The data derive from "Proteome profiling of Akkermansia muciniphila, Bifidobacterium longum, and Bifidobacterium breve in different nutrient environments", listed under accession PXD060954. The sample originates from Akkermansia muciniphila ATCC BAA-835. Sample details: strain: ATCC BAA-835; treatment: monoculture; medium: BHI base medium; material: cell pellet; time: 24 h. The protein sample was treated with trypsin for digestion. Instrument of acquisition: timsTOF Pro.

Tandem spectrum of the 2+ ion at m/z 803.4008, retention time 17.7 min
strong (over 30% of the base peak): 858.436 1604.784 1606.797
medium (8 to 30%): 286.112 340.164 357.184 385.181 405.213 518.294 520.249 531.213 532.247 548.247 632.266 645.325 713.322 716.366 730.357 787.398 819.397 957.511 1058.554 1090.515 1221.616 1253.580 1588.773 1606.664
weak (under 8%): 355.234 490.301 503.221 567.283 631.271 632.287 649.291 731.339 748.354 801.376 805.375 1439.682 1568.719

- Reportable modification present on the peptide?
  None to report.

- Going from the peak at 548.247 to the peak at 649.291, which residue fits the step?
  The match is threonine (T): gap 101.044, residue mass 101.048.

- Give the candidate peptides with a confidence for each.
  NGNVYTVAAALENNR
Match confidence: 0.99

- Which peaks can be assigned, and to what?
  532.247 (y4) | 645.325 (y5) | 716.366 (y6) | 787.398 (y7) | 858.436 (y8) | 957.511 (y9) | 1058.554 (y10) | 1221.616 (y11) | 286.112 (b3) | 385.181 (b4) | 548.247 (b5) | 649.291 (b6) | 748.354 (b7) | 819.397 (b8) | 531.213 (b5-NH3) | 631.271 (b6-H2O) | 632.266 (b6-NH3) | 730.357 (b7-H2O) | 731.339 (b7-NH3) | 801.376 (b8-H2O) | 357.184 (a4) | 520.249 (a5)

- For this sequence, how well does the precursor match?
  With a calculated m/z of 803.4026, the error comes to -2.3 ppm.

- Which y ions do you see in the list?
  y4, y5, y6, y7, y8, y9, y10 and y11.

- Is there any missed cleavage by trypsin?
  No missed cleavages.